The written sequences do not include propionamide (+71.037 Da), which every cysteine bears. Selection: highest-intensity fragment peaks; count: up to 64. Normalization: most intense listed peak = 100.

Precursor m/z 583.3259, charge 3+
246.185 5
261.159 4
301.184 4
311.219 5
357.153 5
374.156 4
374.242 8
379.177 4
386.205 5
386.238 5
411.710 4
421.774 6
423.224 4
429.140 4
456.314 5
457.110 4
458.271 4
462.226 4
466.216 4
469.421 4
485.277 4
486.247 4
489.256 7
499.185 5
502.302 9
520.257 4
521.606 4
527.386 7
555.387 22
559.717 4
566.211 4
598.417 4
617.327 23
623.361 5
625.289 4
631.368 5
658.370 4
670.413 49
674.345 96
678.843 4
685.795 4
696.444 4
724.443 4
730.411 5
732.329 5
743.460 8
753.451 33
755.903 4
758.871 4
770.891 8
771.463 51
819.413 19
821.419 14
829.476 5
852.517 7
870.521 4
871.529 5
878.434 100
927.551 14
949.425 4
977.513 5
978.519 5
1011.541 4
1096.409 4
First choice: KLTIVDTVGFGDQINK
How sure: 99%
Modified residues: none
Chemical formula: C78H130N20O25
Theoretical neutral mass: 1746.9516 Da
From protein: Septin-11 (SEPTIN11, Q9NVA2)
Taxon: Homo sapiens
Termini: one end was not made by the enzyme
Stretches of unproven order: K1-I4, N15-K16
Annotated peaks:
246.185 5 unassigned
261.159 4 y2
301.184 4 unassigned
311.219 5 unassigned
357.153 5 unassigned
374.156 4 unassigned
374.242 8 y3
379.177 4 unassigned
386.205 5 unassigned
386.238 5 b7²⁺
411.710 4 unassigned
421.774 6 unassigned
423.224 4 unassigned
429.140 4 unassigned
456.314 5 b4
457.110 4 unassigned
458.271 4 unassigned
462.226 4 unassigned
466.216 4 unassigned
469.421 4 unassigned
485.277 4 y4-NH3
486.247 4 unassigned
489.256 7 y9²⁺
499.185 5 unassigned
502.302 9 y4
520.257 4 unassigned
521.606 4 unassigned
527.386 7 unassigned
555.387 22 b5
559.717 4 unassigned
566.211 4 unassigned
598.417 4 unassigned
617.327 23 y5
623.361 5 unassigned
625.289 4 unassigned
631.368 5 unassigned
658.370 4 unassigned
670.413 49 b6
674.345 96 y6
678.843 4 unassigned
685.795 4 unassigned
696.444 4 unassigned
724.443 4 unassigned
730.411 5 unassigned
732.329 5 unassigned
743.460 8 unassigned
753.451 33 b7-H2O
755.903 4 unassigned
758.871 4 unassigned
770.891 8 unassigned
771.463 51 b7
819.413 19 unassigned
821.419 14 y7
829.476 5 unassigned
852.517 7 b8-H2O
870.521 4 b8
871.529 5 b8+i
878.434 100 y8
927.551 14 b9
949.425 4 unassigned
977.513 5 y9
978.519 5 y9+i
1011.541 4 unassigned
1096.409 4 unassigned

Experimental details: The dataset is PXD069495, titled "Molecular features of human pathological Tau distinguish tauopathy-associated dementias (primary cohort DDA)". The biological material was derived from Homo sapiens. The digesting enzyme was trypsin. Analysis was carried out on timsTOF Pro.